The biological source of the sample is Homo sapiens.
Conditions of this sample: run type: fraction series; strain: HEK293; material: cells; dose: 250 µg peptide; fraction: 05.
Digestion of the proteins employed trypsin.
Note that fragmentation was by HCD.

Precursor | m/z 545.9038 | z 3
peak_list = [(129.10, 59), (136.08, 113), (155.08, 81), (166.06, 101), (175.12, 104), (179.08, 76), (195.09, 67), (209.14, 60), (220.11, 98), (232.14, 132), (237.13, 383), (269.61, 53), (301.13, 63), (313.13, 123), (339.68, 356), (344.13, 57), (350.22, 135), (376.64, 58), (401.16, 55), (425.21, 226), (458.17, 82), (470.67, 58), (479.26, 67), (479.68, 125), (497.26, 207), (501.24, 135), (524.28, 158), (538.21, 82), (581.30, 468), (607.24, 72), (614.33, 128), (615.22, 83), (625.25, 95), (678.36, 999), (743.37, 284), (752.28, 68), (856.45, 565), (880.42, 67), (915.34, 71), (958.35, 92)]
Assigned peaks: {"y1 +R": 175.12, "y3 +SY": 425.21, "y4 +V": 524.28, "y5 +G": 581.30, "y6 +P": 678.36, "y6(2+)": 339.68, "y8 +SD": 880.42, "b2 +[Carbamyl]-YH": 344.13, "b3 +G": 401.16, "b4 +H": 538.21, "b4(2+)": 269.61, "b5 +S": 625.25, "b5(2+)": 313.13, "b8 +MSD": 958.35, "b8(2+)": 479.68, "b5-H2O": 607.24, "b8-H2O(2+)": 470.67, "a1": 179.08, "int. PG": 155.08, "int. HG": 195.09, "immonium Y": 136.08}
Rank 1: [Carbamyl]-YHGHSMSDPGVSYR
Confidence: 0.99
Lower-ranked matches: nothing close
Molecular formula: C69H98N22O23S
Explained intensity: 56%
Bond coverage: 10 of 13
Measured neutral mass: 1634.690 Da